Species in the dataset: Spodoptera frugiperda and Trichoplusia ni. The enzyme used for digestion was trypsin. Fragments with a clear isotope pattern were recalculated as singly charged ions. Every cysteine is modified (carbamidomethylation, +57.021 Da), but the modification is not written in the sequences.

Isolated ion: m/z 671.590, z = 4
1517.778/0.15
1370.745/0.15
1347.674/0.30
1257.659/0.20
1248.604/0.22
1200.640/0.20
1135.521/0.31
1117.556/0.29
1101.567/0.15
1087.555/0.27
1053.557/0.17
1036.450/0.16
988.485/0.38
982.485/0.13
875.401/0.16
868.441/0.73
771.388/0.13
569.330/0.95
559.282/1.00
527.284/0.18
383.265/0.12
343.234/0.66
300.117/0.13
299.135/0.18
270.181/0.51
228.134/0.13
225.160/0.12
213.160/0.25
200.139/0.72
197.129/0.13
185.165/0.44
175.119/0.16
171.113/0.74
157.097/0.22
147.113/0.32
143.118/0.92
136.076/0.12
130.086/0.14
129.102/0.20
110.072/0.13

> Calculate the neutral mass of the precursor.
A neutral mass of 2682.331 Da follows from (m/z − 1.00728) × 4.

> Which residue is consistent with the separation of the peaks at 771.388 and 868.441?
The step is 97.053; proline (P) has residue mass 97.053 and matches it.

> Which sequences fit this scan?
AVVIVDSAHHLDLM(ox)PSNPSDPEPVK
P(correct): 99%
Could also be: n/a

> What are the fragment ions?
y1 (147.11) | y3 (343.23) | y5 (569.33) | y7 (771.39) | y8 (868.44) | y9 (982.49) | b2 (171.11) | b3 (270.18) | b4 (383.27) | b12 (1257.66) | b13 (1370.75) | b14 (1517.78) | y1-H2O (129.10) | y1-NH3 (130.09) | y23-NH3^2 (1248.60) | a2 (143.12) | internal VI-CO (185.17) | internal PV (197.13) | internal VI (213.16) | internal PSN (299.14) | internal PSD (300.12) | Imm-H (110.07)

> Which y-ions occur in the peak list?
y1, y3, y5, y7, y8 and y9.

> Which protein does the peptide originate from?
Lysosomal Pro-X carboxypeptidase (SFRICE_005708, A0A2H1VYC1, Spodoptera frugiperda), residues 419 to 443 (shared; other genes: 1).